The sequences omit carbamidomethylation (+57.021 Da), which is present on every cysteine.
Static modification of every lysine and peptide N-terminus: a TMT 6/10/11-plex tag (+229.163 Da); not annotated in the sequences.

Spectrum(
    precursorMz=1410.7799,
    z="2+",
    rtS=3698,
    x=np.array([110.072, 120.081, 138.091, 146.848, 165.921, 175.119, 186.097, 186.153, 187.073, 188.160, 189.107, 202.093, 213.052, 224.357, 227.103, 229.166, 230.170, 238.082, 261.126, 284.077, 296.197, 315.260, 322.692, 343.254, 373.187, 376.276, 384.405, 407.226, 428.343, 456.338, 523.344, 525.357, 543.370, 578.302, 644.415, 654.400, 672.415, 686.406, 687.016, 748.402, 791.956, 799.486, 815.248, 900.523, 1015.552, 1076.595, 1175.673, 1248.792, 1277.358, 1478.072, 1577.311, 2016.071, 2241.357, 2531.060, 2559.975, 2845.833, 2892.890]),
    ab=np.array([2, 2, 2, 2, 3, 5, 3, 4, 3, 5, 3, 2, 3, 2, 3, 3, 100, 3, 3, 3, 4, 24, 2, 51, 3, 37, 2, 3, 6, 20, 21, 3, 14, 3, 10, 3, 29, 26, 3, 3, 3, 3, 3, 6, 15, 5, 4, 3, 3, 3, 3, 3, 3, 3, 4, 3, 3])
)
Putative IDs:
- LISELDDGTLM[Oxidation]VLVNYIYFK - high, 99%
Mods: oxidation on M11
Formula: C126[13C]8H212N24[15N]2O37S
Calculated monoisotopic mass: 2819.5437 Da
Precursor error: +0.6 ppm
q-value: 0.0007
Protein: Serine (or cysteine) peptidase inhibitor, clade A, member 3K (Serpina3k, A0A0R4J0I1)
Residues: 194-213
Neutral mass: 2819.545 Da
Identified fragments: 230.170 whole tag | 343.254 b1 | 376.276 y1 | 672.415 b4 | 686.406 y3 | 315.260 a1 | 523.344 y2 | 456.338 b2 | 1015.552 b7 | 543.370 b3 | 644.415 a4 | 428.343 a2 | 900.523 b6 | 1076.595 y6 | 1175.673 y7 | 654.400 b4-H2O | 799.486 y4 | 261.126 int(LM[Oxidation]) | 525.357 b3-H2O | 120.081 imm(F)

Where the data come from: Sample: Mus musculus. Enzyme used for proteolysis: trypsin. Mass spectrometer Q Exactive, fragmentation HCD.